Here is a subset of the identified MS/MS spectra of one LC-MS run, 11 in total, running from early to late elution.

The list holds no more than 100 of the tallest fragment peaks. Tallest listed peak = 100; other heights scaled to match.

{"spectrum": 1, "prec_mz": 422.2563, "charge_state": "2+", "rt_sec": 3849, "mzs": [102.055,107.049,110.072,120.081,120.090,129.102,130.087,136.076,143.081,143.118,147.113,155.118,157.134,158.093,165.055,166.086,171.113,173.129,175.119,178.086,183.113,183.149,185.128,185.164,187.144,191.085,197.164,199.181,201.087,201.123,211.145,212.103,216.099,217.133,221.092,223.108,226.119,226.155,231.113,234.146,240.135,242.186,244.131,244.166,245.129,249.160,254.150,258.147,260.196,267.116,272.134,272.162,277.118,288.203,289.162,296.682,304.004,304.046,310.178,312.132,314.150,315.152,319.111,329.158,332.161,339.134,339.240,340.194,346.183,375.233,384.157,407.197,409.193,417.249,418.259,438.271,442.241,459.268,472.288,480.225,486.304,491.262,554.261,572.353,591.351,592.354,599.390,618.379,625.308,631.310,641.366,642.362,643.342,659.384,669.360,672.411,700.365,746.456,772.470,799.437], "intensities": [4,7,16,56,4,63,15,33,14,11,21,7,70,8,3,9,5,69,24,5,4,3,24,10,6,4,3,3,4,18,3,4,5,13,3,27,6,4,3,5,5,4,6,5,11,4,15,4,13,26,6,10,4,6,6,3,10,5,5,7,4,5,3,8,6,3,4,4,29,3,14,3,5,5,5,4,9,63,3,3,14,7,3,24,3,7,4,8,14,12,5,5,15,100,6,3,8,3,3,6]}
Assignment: ALSILGNR, confident
Precursor neutral mass: 842.498 Da
Explained peaks: 157.134 a_2 | 158.093 y_1-NH3 | 175.119 y_1 | 185.128 b_2 | 244.166 a_3 | 254.150 b_3-H2O | 272.134 y_2-NH3 | 272.162 b_3 | 289.162 y_2 | 329.158 y_3-NH3 | 346.183 y_3 | 442.241 y_4-NH3 | 459.268 y_4 | 572.353 y_5 | 641.366 y_6-H2O | 642.362 y_6-NH3 | 659.384 y_6 | 772.470 y_7

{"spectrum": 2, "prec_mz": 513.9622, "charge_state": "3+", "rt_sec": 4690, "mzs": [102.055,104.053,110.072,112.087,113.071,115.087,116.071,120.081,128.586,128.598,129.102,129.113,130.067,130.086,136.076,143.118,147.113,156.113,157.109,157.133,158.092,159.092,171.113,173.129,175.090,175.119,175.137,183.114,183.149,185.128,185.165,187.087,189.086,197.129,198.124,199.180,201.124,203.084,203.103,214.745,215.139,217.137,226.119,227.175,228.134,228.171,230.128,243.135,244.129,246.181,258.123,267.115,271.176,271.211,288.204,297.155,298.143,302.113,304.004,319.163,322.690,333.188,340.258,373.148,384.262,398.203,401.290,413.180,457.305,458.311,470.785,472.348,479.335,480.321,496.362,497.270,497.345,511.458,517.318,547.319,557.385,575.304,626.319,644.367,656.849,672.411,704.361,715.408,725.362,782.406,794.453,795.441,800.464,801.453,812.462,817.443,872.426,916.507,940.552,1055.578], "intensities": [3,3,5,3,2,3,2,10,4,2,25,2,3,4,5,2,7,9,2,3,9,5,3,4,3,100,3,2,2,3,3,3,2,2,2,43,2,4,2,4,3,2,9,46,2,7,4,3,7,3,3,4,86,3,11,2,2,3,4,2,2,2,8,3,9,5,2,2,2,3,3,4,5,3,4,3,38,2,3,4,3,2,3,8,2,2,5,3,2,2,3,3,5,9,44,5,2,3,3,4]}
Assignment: ILAWDKPAPTITGR isolated at M+1, confident
Precursor neutral mass: 1538.865 Da (M+1 peak)
Explained peaks: 112.087 imm R-NH3 | 129.113 imm R | 157.109 y_1-H2O | 158.092 y_1-NH3 | 159.092 imm W | 175.119 y_1 | 199.180 a_2 | 227.175 b_2 | 322.690 y_6++ | 333.188 y_3 | 373.148 int(AWD) | 470.785 y_9++ | 547.319 y_5 | 644.367 y_6 | 656.849 y_12++ | 715.408 y_7 | 794.453 y_8-H2O | 795.441 y_8-NH3 | 812.462 y_8 | 940.552 y_9 | 1055.578 y_10

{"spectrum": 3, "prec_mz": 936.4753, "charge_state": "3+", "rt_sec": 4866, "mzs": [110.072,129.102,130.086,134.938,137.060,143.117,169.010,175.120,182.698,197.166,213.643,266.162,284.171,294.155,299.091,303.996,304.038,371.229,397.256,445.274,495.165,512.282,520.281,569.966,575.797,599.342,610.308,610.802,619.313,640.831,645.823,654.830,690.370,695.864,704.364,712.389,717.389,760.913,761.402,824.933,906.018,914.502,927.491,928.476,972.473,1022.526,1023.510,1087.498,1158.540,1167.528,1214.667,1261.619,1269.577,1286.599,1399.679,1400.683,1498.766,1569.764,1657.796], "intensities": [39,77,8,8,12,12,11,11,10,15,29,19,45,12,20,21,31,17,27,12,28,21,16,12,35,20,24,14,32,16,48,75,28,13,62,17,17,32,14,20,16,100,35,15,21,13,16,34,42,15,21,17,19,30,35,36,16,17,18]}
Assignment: KLEIN[Deamidated]GQTHQSAVIQADEMSIDIHK isolated at M+1, fairly confident
Precursor neutral mass: 2806.404 Da (M+1 peak)
Explained peaks: 110.072 imm H | 129.102 y_1-H2O | 130.086 y_1-NH3 | 266.162 y_2-H2O | 284.171 y_2 | 371.229 b_3 | 397.256 y_3 | 512.282 y_4 | 575.797 b_10++ | 599.342 b_5 | 610.308 b_11-H2O++ | 610.802 b_11-NH3++ | 619.313 b_11++ | 645.823 b_12-H2O++ | 654.830 b_12++ | 695.864 b_13-NH3++ | 704.364 b_13++ | 712.389 y_6 | 760.913 b_14++ | 824.933 b_15++ | 972.473 y_8 | 1022.526 b_9 | 1087.498 y_9 | 1158.540 y_10 | 1269.577 y_11-NH3 | 1286.599 y_11 | 1399.679 y_12 | 1400.683 y_12 isotope | 1498.766 y_13 | 1569.764 y_14

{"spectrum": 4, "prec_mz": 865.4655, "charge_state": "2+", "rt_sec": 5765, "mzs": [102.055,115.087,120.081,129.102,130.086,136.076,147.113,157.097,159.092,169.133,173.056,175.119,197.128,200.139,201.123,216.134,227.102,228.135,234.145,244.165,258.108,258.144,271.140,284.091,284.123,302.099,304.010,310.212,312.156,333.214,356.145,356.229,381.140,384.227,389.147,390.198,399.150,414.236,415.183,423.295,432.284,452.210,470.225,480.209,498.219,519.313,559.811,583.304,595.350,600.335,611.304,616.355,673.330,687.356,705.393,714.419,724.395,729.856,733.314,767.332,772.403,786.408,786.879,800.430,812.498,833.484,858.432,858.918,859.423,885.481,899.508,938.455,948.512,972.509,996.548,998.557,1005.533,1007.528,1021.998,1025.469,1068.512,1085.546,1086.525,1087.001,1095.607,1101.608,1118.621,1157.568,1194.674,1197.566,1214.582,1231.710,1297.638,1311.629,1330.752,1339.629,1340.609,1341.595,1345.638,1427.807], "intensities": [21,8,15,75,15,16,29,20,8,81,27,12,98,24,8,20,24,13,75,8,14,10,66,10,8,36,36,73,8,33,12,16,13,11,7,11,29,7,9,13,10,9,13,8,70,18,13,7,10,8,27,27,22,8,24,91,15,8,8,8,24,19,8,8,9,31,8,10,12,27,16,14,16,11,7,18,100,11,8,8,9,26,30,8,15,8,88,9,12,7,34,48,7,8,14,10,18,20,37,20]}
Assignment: DGEPVILGDKWSVVSK isolated at M+1, confident
Precursor neutral mass: 1728.916 Da (M+1 peak)
Explained peaks: 102.055 imm E | 129.102 y_1-H2O | 130.086 y_1-NH3 | 147.113 y_1 | 159.092 imm W | 169.133 int(PV-CO) | 173.056 b_2 | 197.128 int(PV) | 216.134 y_2-H2O | 227.102 int(EP) | 234.145 y_2 | 284.091 b_3-H2O | 284.123 int(GEP) | 302.099 b_3 | 310.212 int(PVI) | 333.214 y_3 | 381.140 b_4-H2O | 399.150 b_4 | 414.236 int(LGDK) | 423.295 int(PVIL) | 432.284 y_4 | 470.225 a_5 | 480.209 b_5-H2O | 498.219 b_5 | 519.313 y_5 | 559.811 y_10++ | 611.304 b_6 | 616.355 y_11++ | 705.393 y_6 | 714.419 y_13++ | 724.395 b_7 | 833.484 y_7 | 948.512 y_8 | 1005.533 y_9 | 1101.608 y_10-NH3 | 1118.621 y_10 | 1231.710 y_11 | 1297.638 b_12 | 1427.807 y_13

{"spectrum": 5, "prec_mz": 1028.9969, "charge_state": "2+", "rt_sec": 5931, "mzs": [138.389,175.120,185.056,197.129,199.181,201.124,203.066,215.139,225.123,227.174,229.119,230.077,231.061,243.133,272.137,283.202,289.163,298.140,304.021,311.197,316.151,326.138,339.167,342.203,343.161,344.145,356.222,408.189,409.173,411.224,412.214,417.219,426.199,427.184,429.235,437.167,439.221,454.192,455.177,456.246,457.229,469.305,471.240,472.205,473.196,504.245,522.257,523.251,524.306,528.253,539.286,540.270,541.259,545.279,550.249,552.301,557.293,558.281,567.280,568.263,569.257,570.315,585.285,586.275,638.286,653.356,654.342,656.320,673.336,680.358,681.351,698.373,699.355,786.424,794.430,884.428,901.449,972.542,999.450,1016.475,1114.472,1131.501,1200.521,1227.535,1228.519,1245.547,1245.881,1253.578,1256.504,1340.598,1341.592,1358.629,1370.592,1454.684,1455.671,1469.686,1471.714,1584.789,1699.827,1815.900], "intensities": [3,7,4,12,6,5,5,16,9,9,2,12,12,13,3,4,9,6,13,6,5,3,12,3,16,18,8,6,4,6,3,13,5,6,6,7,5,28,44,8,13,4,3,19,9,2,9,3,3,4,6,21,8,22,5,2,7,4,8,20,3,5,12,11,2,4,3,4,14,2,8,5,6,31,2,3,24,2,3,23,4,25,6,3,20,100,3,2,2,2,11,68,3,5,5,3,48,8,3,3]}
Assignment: ELNDILINDDDLQQQNR isolated at M+1, fairly confident
Precursor neutral mass: 2055.979 Da (M+1 peak)
Explained peaks: 175.120 y_1 | 199.181 int(IL-CO) | 201.124 int(DI-CO) | 203.066 int(DD-CO) | 215.139 a_2 | 225.123 b_2-H2O | 227.174 int(IL) | 229.119 int(DI) | 230.077 int(ND) | 231.061 int(DD) | 243.133 b_2 | 272.137 y_2-NH3 | 289.163 y_2 | 339.167 b_3-H2O | 342.203 int(DIL) | 343.161 int(LND) | 344.145 int(DDL) | 417.219 y_3 | 454.192 b_4-H2O | 455.177 b_4-NH3 | 456.246 int(LNDI) | 472.205 b_4 | 528.253 y_4-NH3 | 545.279 y_4 | 557.293 a_5 | 567.280 b_5-H2O | 568.263 b_5-NH3 | 585.285 b_5 | 673.336 y_5 | 680.358 b_6-H2O | 681.351 b_6-NH3 | 698.373 b_6 | 786.424 y_6 | 794.430 b_7-NH3 | 884.428 y_7-NH3 | 901.449 y_7 | 999.450 y_8-NH3 | 1016.475 y_8 | 1114.472 y_9-NH3 | 1131.501 y_9 | 1227.535 y_10-H2O | 1228.519 y_10-NH3 | 1245.547 y_10 | 1341.592 y_11-NH3 | 1358.629 y_11 | 1454.684 y_12-NH3 | 1471.714 y_12 | 1584.789 y_13 | 1699.827 y_14

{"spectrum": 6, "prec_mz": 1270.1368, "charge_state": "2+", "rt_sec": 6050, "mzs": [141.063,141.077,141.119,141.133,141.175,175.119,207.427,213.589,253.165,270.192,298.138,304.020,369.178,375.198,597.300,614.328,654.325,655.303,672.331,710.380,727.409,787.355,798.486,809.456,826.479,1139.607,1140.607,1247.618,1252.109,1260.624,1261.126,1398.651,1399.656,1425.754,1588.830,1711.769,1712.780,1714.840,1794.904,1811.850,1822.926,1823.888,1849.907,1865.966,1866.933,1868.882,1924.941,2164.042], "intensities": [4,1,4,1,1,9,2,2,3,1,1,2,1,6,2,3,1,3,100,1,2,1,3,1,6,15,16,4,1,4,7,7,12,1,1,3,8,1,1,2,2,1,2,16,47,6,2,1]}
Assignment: LRNTELVPTDTLAYYDPAEAER isolated at M+2, fairly confident
Precursor neutral mass: 2538.259 Da (M+2 peak)
Explained peaks: 175.119 y_1 | 253.165 b_2-NH3 | 270.192 b_2 | 298.138 int(PAE) | 369.178 int(PAEA) | 375.198 y_3 | 597.300 b_5-NH3 | 614.328 b_5 | 654.325 y_6-H2O | 655.303 y_6-NH3 | 672.331 y_6 | 710.380 b_6-NH3 | 727.409 b_6 | 787.355 y_7 | 798.486 a_7 | 809.456 b_7-NH3 | 826.479 b_7 | 1139.607 b_10 | 1140.607 b_10 isotope | 1260.624 p-NH3++ | 1261.126 p-NH3++ isotope | 1398.651 y_12 | 1399.656 y_12 isotope | 1711.769 y_15 | 1712.780 y_15 isotope

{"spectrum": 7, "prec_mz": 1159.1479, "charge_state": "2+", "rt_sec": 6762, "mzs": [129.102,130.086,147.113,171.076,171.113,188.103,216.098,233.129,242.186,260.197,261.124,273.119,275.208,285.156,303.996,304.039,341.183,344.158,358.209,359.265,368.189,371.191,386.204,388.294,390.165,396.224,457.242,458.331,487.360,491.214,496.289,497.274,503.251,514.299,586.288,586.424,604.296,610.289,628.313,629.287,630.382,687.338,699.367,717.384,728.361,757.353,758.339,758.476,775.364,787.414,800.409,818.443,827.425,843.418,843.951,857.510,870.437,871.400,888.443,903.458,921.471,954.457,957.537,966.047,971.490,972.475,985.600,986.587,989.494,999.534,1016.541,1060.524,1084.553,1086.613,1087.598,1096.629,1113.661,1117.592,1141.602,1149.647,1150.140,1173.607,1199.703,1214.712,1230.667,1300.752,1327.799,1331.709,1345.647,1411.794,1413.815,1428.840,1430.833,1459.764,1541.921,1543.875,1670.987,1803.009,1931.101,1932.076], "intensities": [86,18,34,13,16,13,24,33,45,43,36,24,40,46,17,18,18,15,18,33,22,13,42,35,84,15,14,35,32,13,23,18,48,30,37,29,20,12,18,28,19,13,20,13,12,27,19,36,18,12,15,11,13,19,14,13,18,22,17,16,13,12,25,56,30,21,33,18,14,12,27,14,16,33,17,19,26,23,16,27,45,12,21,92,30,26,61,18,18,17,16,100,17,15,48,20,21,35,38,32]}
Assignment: LGNTPYELTLTQNLGDVVLKK isolated at M+1, confident
Precursor neutral mass: 2316.281 Da (M+1 peak)
Explained peaks: 129.102 y_1-H2O | 130.086 y_1-NH3 | 147.113 y_1 | 171.113 b_2 | 188.103 int(NT-CO) | 216.098 int(NT) | 233.129 int(PY-CO) | 242.186 int(LK) | 261.124 int(PY) | 273.119 int(GNT) | 275.208 y_2 | 285.156 b_3 | 344.158 int(TQN) | 358.209 a_4 | 368.189 b_4-H2O | 371.191 int(GDVV) | 386.204 b_4 | 388.294 y_3 | 390.165 int(PYE) | 457.242 int(LTQN) | 487.360 y_4 | 491.214 int(TPYE) | 503.251 int(PYEL) | 586.424 y_5 | 604.296 int(PYELT) | 628.313 b_6-H2O | 629.287 b_6-NH3 | 717.384 int(PYELTL) | 757.353 b_7-H2O | 758.339 b_7-NH3 | 758.476 y_7 | 775.364 b_7 | 870.437 b_8-H2O | 888.443 b_8 | 957.537 y_17-NH3++ | 966.047 y_17++ | 971.490 b_9-H2O | 972.475 b_9-NH3 | 985.600 y_9 | 989.494 b_9 | 1096.629 y_10-NH3 | 1113.661 y_10 | 1149.647 p-H2O++ | 1150.140 p-NH3++ | 1214.712 y_11 | 1327.799 y_12 | 1428.840 y_13 | 1541.921 y_14 | 1931.101 y_17

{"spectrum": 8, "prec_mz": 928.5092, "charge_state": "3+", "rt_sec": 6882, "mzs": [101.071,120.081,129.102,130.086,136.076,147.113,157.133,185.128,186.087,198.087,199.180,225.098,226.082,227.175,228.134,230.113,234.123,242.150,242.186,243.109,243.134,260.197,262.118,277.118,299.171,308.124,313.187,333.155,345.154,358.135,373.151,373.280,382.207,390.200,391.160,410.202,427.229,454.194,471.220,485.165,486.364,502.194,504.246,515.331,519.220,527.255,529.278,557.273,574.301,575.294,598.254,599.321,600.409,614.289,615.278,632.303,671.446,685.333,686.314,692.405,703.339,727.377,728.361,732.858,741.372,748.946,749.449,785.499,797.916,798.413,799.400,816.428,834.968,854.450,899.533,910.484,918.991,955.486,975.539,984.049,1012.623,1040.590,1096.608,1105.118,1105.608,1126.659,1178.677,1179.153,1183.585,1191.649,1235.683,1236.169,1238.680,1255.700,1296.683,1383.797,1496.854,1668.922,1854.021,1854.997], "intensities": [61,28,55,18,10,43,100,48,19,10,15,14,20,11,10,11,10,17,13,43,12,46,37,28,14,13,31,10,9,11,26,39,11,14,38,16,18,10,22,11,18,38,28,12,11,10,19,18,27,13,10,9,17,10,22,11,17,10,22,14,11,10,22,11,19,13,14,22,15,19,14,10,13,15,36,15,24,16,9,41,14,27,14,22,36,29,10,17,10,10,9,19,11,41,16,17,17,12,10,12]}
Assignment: ALQNFELIGQGDLKENLNNANLLIK isolated at M+1, confident
Precursor neutral mass: 2782.506 Da (M+1 peak)
Explained peaks: 101.071 imm Q | 120.081 imm F | 129.102 y_1-H2O | 130.086 y_1-NH3 | 147.113 y_1 | 157.133 a_2 | 185.128 b_2 | 186.087 int(GQ) | 199.180 int(LI-CO) | 227.175 int(LI) | 228.134 int(NL) | 234.123 int(NF-CO) | 242.150 int(LQ) | 242.186 y_2-H2O | 243.109 int(QN) | 243.134 int(EL) | 260.197 y_2 | 262.118 int(NF) | 277.118 int(FE) | 299.171 int(IGQ) | 313.187 b_3 | 358.135 int(GQGD) | 373.151 int(NFE-H2O) | 373.280 y_3 | 390.200 int(FEL) | 391.160 int(NFE) | 410.202 b_4-NH3 | 427.229 b_4 | 471.220 int(ENLN) | 486.364 y_4 | 504.246 int(NFEL) | 519.220 int(QNFE) | 557.273 b_5-NH3 | 574.301 b_5 | 600.409 y_5 | 671.446 y_6 | 685.333 b_6-H2O | 686.314 b_6-NH3 | 692.405 y_12++ | 703.339 b_6 | 748.946 y_13++ | 749.449 y_13++ isotope | 785.499 y_7 | 798.413 b_7-H2O | 799.400 b_7-NH3 | 816.428 b_7 | 834.968 y_15++ | 899.533 y_8 | 918.991 y_17-NH3++ | 975.539 y_18-NH3++ | 984.049 y_18++ | 1012.623 y_9 | 1040.590 y_19++ | 1096.608 y_20-NH3++ | 1105.118 y_20++ | 1126.659 y_10 | 1235.683 y_22++ | 1238.680 y_11-NH3 | 1255.700 y_11 | 1383.797 y_12 | 1668.922 y_15 | 1854.021 y_17

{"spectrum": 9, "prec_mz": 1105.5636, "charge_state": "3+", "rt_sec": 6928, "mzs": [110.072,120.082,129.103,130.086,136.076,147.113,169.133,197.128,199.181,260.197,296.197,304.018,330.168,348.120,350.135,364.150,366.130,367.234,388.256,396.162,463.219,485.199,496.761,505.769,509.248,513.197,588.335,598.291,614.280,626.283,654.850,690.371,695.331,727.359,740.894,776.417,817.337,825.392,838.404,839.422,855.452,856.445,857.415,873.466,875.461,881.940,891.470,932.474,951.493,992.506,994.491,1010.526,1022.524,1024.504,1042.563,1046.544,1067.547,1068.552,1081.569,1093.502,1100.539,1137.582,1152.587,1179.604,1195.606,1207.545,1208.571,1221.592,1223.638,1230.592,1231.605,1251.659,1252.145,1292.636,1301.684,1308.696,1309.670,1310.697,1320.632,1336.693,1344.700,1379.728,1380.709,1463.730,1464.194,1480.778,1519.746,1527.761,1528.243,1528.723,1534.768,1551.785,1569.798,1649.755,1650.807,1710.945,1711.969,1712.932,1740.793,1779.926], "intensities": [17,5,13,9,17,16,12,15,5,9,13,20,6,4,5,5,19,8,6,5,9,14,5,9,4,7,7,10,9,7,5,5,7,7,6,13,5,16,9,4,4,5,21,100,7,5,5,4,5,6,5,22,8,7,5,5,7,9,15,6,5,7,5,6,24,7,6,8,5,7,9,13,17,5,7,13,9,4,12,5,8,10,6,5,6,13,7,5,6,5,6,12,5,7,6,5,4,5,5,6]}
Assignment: YSDFLSVGSHNITIDLATALNAHPSTAEQIK isolated at M+1, confident
Precursor neutral mass: 3313.669 Da (M+1 peak)
Explained peaks: 110.072 imm H | 120.082 imm F | 129.103 y_1-H2O | 130.086 y_1-NH3 | 136.076 imm Y | 147.113 y_1 | 260.197 y_2 | 330.168 int(TID) | 348.120 b_3-H2O | 350.135 int(SDF) | 366.130 b_3 | 388.256 y_3 | 396.162 int(GSHN) | 463.219 int(SDFL) | 496.761 y_9-H2O++ | 505.769 y_9++ | 513.197 b_4 | 588.335 y_5 | 598.291 a_5 | 614.280 int(PSTAEQ) | 626.283 b_5 | 654.850 y_12++ | 690.371 y_13++ | 740.894 y_14++ | 776.417 y_7 | 825.392 b_15++ | 855.452 y_8-H2O | 856.445 y_8-NH3 | 873.466 y_8 | 881.940 b_16++ | 992.506 y_9-H2O | 994.491 b_19-H2O++ | 1010.526 y_9 | 1081.569 y_10 | 1093.502 b_10 | 1152.587 b_22++ | 1179.604 y_22++ | 1195.606 y_11 | 1207.545 b_11 | 1251.659 y_24++ | 1292.636 a_12 | 1308.696 y_12 | 1320.632 b_12 | 1344.700 y_26++ | 1379.728 y_13 | 1463.730 b_28++ | 1480.778 y_14 | 1527.761 b_29++ | 1534.768 b_14 | 1649.755 b_15 | 1779.926 y_17

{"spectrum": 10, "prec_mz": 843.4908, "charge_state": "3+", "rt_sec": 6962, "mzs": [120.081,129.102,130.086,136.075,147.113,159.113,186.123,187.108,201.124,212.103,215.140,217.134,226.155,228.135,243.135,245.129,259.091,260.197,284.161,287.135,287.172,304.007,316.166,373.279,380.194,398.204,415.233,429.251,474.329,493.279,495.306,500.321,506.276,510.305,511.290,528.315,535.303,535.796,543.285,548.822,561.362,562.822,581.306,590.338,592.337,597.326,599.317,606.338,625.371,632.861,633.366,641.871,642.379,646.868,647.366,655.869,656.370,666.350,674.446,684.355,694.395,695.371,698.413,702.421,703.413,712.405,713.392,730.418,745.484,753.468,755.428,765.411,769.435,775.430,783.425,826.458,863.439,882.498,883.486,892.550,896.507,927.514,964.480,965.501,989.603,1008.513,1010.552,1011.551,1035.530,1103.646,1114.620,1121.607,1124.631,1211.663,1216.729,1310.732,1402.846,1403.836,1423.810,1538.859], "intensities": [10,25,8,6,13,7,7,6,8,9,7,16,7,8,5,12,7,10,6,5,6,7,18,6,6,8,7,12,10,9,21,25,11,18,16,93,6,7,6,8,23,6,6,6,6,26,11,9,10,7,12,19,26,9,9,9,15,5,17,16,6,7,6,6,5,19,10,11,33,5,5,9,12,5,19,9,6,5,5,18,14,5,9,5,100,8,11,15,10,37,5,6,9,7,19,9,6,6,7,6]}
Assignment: KGTQIPKEELSVLNPFALSTLIK isolated at M+2, confident
Precursor neutral mass: 2527.451 Da (M+2 peak)
Explained peaks: 120.081 imm F | 129.102 y_1-H2O | 130.086 y_1-NH3 | 147.113 y_1 | 159.113 int(SV-CO) | 186.123 b_2 | 187.108 int(SV) | 201.124 int(LS) | 212.103 int(NP) | 215.140 int(TL) | 217.134 int(PF-CO) | 226.155 int(PK) | 228.135 int(LN) | 243.135 int(EL) | 245.129 int(PF) | 259.091 int(EE) | 260.197 y_2 | 287.135 int(GTQ) | 287.172 b_3 | 316.166 int(PFA) | 373.279 y_3 | 398.204 b_4-NH3 | 415.233 b_4 | 429.251 int(PFAL) | 474.329 y_4 | 495.306 y_9++ | 500.321 a_5 | 506.276 b_9++ | 510.305 b_5-H2O | 511.290 b_5-NH3 | 528.315 b_5 | 561.362 y_5 | 562.822 b_10++ | 597.326 b_11-H2O++ | 606.338 b_11++ | 625.371 b_6 | 646.868 b_12-H2O++ | 647.366 b_12-H2O++ isotope | 655.869 b_12++ | 656.370 b_12++ isotope | 674.446 y_6 | 684.355 int(PKEELS) | 703.413 b_13-H2O++ | 712.405 b_13++ | 745.484 y_7 | 753.468 b_7 | 769.435 b_14++ | 882.498 b_8 | 892.550 y_8 | 989.603 y_9 | 1011.551 b_9 | 1103.646 y_10 | 1124.631 b_10 | 1211.663 b_11 | 1216.729 y_11 | 1310.732 b_12 | 1402.846 y_13 | 1423.810 b_13

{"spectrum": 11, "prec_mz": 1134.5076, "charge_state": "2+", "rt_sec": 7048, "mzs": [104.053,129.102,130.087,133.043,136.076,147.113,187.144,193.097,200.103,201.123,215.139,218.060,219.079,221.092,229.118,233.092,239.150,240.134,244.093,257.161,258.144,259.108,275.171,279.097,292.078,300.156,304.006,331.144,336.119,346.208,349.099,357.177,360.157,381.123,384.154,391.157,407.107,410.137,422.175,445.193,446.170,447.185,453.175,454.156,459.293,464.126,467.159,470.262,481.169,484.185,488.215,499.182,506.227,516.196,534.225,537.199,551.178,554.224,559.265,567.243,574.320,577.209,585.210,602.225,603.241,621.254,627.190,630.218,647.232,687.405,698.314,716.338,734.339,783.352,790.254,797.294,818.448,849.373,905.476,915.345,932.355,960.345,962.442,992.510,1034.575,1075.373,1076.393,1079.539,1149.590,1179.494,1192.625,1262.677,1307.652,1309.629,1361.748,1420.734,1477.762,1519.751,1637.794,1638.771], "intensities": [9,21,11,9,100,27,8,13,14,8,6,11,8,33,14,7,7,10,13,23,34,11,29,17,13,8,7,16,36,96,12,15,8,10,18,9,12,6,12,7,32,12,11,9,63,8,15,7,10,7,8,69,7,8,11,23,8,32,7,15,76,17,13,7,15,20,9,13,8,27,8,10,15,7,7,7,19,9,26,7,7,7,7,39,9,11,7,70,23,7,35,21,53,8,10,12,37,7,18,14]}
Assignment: YGYDMC[Carbamidomethyl]GLDLSSSMIDIAQK isolated at M+1, confident
Precursor neutral mass: 2267.001 Da (M+1 peak)
Explained peaks: 104.053 imm M | 129.102 y_1-H2O | 130.087 y_1-NH3 | 133.043 imm C(cam) | 136.076 imm Y | 147.113 y_1 | 193.097 a_2 | 200.103 int(AQ) | 201.123 int(LS) | 218.060 int(C[Carbamidomethyl]G) | 219.079 int(SM) | 221.092 b_2 | 229.118 int(LD) | 257.161 y_2-H2O | 258.144 y_2-NH3 | 275.171 y_2 | 279.097 int(YD) | 292.078 int(MC[Carbamidomethyl]) | 300.156 int(DIA) | 331.144 int(C[Carbamidomethyl]GL) | 336.119 int(GYD) | 346.208 y_3 | 349.099 int(MC[Carbamidomethyl]G) | 360.157 int(MID) | 384.154 b_3 | 407.107 int(DMC[Carbamidomethyl]) | 410.137 int(YDM) | 446.170 int(C[Carbamidomethyl]GLD) | 459.293 y_4 | 464.126 int(DMC[Carbamidomethyl]G) | 467.159 int(GYDM) | 481.169 b_4-H2O | 499.182 b_4 | 574.320 y_5 | 602.225 a_5 | 630.218 b_5 | 687.405 y_6 | 790.254 b_6 | 818.448 y_7 | 905.476 y_8 | 992.510 y_9 | 1079.539 y_10 | 1192.625 y_11 | 1307.652 y_12 | 1420.734 y_13 | 1477.762 y_14 | 1637.794 y_15

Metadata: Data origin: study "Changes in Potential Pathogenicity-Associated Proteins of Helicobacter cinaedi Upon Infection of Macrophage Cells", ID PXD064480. The sample was prepared from Helicobacter cinaedi CCUG 18818 = ATCC BAA-847. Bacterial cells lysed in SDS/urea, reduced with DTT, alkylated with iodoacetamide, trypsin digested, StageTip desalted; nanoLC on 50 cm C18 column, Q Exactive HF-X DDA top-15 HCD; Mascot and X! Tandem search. Sample details: strain: ATCC BAA-847. Digestion: trypsin.